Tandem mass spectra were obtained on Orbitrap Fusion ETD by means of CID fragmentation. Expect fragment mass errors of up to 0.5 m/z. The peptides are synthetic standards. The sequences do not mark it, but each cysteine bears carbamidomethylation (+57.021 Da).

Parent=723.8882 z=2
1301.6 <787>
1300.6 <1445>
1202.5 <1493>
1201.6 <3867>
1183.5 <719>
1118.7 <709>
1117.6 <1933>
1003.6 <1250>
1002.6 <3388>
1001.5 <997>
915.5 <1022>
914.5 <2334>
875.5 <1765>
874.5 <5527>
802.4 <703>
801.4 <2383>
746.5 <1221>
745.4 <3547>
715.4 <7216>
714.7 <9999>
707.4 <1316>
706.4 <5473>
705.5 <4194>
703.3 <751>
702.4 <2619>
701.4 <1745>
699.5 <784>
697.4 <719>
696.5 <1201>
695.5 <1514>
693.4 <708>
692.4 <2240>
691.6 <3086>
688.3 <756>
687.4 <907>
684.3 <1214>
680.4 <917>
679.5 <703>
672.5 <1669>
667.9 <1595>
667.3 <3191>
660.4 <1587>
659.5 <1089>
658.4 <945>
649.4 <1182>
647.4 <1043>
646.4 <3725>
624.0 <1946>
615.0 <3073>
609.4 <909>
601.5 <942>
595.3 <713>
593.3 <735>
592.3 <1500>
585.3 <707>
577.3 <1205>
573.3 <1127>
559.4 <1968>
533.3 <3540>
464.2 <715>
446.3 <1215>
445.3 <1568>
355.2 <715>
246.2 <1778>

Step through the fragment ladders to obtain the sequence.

Neutral precursor mass: 1445.762 Da, from m/z 723.8882 at charge 2+.

y ladder as read from the C-terminus, with water plus a proton (19.018) as the base:
y2 246.2: +227.2 = tentatively A + R, or K/Q + V, or L/I + N, order unknown
y4 446.3: +200.1 = tentatively A + E, or L/I + S, or T + V, order unknown
y5 533.3: +87.0 = S
y6 646.4: +113.1 = L/I
y7 745.4: +99.0 = V
y8 874.5: +129.1 = E
y9 1002.6: +128.1 = K/Q
y10 1117.6: +115.0 = D
MH+ exceeds the last y ion by 329.2, corresponding to a stretch of undetermined residues

The b-ion series, read from the N-terminus, with a start of 1.007 (one proton):
b? 445.3: +444.3 = a stretch of undetermined residues
b? 573.3: +128.0 = K/Q
b? 702.4: +129.1 = E
b? 801.4: +99.0 = V
b? 914.5: +113.1 = L/I
b? 1001.5: +87.0 = S
b? 1201.6: +200.1 = tentatively A + E, or L/I + S, or T + V, order unknown
b? 1300.6: +99.0 = V
Whole peptide (MH+, less water) minus the last b ion: 128.2 = K/Q

These singly charged ions give only part of the sequence: {329.2}D(K/Q)EVLS{200.1}V(K/Q). I and L are not distinguished.

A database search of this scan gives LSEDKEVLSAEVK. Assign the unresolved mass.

329.2 Da is LSE, whose residues add up to 329.159.
200.1 Da is AE, whose residues add up to 200.080.
Whole peptide: calculated 1445.761 Da, measured 1445.762.

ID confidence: confident
Peaks accounted for: 714.7 (p-H2O^2) | 874.5 (y8) | 1201.6 (b11) | 646.4 (y6) | 745.4 (y7) | 533.3 (y5) | 1002.6 (y9) | 667.3 (y12^2) | 615.0 (y11-H2O^2) | 702.4 (b6) | 801.4 (b7) | 914.5 (b8) | 559.4 (y10^2) | 624.0 (y11^2) | 1117.6 (y10) | 246.2 (y2) | 875.5 (y8+i) | 445.3 (b4) | 1202.5 (b11+i) | 1300.6 (b12) | 1003.6 (y9+i) | 746.5 (y7+i) | 446.3 (y4) | 684.3 (b6-H2O) | 573.3 (b5) | 647.4 (y6+i) | 915.5 (b8+i) | 1001.5 (b9) | 658.4 (y12-H2O^2) | 601.5 (b11^2) | 1301.6 (b12+i) | 703.3 (b6+i) | 1183.5 (b11-H2O) | 1118.7 (y10+i) | 802.4 (b7+i)